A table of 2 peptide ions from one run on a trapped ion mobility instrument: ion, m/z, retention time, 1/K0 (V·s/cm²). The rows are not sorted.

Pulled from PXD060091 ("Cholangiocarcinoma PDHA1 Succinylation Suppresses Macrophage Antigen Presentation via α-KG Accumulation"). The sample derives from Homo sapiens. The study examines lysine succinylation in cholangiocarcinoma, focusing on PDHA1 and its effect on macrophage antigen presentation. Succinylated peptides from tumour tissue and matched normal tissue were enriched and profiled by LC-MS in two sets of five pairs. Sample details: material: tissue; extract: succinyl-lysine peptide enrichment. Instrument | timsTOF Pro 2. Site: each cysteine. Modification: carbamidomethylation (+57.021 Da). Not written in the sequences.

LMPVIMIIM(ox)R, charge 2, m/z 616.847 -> 1/K0 0.953, RT 52.5 min
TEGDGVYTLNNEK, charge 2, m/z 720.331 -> 1/K0 0.978, RT 15.8 min